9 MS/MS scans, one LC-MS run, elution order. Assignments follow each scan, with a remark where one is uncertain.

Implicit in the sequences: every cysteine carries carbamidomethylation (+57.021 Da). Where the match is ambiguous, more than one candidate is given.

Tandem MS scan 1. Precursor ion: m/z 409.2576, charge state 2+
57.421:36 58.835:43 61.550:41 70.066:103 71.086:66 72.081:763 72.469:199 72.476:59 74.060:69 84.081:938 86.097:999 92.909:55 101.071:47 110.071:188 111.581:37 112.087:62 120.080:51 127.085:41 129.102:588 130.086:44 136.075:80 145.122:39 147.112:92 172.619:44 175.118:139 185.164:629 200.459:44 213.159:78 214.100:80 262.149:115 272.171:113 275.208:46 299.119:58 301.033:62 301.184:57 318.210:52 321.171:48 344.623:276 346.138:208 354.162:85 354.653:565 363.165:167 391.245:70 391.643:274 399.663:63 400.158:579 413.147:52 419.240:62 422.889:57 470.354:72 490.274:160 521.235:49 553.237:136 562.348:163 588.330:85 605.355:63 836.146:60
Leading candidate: not identified

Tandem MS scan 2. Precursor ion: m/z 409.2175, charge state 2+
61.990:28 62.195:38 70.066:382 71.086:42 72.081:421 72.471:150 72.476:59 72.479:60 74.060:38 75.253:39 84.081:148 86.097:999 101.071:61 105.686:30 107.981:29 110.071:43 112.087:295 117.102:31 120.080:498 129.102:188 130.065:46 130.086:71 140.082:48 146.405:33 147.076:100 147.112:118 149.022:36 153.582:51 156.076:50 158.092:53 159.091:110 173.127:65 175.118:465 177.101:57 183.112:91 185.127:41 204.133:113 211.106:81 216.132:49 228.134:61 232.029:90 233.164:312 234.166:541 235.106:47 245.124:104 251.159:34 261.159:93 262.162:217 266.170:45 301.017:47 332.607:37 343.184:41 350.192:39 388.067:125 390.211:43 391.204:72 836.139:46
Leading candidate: no confident match

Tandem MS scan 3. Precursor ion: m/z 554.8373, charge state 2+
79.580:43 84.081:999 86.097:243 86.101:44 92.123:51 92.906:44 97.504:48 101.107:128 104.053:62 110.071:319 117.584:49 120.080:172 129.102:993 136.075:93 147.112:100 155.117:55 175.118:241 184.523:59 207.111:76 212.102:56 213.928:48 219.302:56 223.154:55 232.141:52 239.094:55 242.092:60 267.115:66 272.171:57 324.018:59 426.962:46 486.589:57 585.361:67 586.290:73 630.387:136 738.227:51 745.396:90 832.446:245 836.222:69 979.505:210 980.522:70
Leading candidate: KAGPIGPLLDK, 60%
Identified fragments: y1 = 147.112 | y5 = 585.361 | y1-H2O = 129.102 | a1 = 101.107 | immonium K-NH3 = 84.081 | immonium L/I = 86.097

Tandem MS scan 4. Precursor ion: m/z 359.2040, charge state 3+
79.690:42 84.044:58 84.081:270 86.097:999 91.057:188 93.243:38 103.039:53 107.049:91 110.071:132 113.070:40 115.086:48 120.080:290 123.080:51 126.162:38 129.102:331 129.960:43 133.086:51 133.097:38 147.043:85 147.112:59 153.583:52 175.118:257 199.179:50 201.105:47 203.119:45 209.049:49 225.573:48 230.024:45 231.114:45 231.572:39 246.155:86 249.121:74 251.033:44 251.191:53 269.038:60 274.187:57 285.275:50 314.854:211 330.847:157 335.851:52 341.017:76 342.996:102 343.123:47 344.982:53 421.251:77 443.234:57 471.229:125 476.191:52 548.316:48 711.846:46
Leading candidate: GRDAALAFVR, 55%
Identified fragments: y1 = 175.118 | y2 = 274.187 | y3 = 421.251 | b5 = 471.229 | a5 = 443.234 | immonium L/I = 86.097 | immonium F = 120.080

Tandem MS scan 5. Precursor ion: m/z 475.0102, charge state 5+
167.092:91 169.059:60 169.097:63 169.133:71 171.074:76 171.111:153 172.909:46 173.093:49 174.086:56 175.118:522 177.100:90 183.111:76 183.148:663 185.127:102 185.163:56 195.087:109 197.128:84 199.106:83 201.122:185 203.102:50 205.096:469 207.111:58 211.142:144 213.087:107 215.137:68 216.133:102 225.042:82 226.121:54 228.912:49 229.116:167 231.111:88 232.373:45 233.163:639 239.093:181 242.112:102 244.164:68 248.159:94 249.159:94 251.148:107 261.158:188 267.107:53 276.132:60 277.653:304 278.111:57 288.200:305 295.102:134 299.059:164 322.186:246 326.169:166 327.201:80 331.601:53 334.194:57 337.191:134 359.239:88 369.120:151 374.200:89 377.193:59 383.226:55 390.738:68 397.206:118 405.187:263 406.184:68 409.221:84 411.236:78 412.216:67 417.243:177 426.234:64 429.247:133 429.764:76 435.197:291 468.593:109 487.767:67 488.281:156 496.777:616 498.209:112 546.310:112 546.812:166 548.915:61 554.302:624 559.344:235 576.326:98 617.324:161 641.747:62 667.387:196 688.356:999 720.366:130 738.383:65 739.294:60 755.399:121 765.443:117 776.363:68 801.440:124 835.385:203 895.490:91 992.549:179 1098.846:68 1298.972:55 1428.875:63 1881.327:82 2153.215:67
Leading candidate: unidentified

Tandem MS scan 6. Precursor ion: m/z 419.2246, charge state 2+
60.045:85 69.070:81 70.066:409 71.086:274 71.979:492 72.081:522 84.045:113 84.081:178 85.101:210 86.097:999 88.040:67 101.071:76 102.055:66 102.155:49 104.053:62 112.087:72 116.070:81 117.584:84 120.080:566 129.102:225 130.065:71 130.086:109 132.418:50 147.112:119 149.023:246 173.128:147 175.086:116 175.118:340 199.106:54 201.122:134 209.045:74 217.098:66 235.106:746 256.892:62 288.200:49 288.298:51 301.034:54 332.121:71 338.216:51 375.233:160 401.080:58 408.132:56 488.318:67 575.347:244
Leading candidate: DFSISIR, 85%
Mass error: -5.5 ppm
Share of listed intensity explained: 47%
Order taken from the database: D1-F2
Identified fragments: y1 = 175.118 | y2 = 288.200 | y3 = 375.233 | y4 = 488.318 | y5 = 575.347 | b3-H2O = 332.121 | a1 = 88.040 | a2 = 235.106 | int. SI-CO = 173.128 | int. SI = 201.122 | immonium S = 60.045 | immonium L/I = 86.097 | immonium R-NH3 = 112.087 | immonium F = 120.080

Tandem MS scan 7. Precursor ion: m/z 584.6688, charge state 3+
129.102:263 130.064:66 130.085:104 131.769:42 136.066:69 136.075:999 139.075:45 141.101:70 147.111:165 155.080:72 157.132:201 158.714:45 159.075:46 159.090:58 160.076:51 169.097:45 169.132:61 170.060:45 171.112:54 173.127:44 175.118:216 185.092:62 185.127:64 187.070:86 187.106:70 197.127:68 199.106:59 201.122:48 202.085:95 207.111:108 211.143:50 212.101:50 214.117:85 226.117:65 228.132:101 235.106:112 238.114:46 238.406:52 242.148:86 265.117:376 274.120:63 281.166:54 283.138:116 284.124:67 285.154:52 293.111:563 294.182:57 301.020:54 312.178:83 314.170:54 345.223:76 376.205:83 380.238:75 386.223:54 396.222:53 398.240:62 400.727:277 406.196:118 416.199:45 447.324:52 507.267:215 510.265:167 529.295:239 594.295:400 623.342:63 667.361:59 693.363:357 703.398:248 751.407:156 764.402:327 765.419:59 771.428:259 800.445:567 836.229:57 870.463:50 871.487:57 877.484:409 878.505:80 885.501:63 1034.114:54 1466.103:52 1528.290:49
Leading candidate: unknown

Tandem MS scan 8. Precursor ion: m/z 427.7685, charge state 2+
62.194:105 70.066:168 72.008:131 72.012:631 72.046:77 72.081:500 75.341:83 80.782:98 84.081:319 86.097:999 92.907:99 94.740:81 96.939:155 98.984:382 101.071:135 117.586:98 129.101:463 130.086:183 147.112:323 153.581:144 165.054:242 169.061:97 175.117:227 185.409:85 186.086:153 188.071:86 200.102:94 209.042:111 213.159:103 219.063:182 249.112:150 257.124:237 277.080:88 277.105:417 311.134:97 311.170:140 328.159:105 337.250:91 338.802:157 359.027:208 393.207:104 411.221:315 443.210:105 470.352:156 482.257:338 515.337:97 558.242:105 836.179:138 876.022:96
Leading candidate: no confident match

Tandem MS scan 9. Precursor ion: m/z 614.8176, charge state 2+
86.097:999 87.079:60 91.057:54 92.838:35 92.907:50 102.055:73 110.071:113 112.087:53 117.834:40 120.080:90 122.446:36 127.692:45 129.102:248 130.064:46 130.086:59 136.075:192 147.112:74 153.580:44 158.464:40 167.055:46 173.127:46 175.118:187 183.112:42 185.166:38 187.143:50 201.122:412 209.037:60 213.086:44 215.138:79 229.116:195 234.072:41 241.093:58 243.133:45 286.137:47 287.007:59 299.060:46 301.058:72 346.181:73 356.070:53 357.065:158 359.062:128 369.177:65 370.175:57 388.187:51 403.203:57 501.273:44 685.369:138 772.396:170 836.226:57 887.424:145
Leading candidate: DLIDSPWVQR, 90%
Mass error: -3.4 ppm
Share of listed intensity explained: 45%
Order taken from the database: D1-L2, P6-Q9
Identified fragments: y1 = 175.118 | y5 = 685.369 | y6 = 772.396 | y7 = 887.424 | b2 = 229.116 | a2 = 201.122 | immonium L/I = 86.097 | immonium R-NH3 = 112.087

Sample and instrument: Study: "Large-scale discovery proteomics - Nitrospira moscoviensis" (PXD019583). Biological source: Nitrospira moscoviensis. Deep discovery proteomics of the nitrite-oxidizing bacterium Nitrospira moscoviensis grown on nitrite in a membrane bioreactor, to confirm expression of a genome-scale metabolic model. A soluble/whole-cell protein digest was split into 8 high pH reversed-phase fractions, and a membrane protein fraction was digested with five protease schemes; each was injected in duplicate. Protein digestion was performed with trypsin. Note that the instrument was Q Exactive.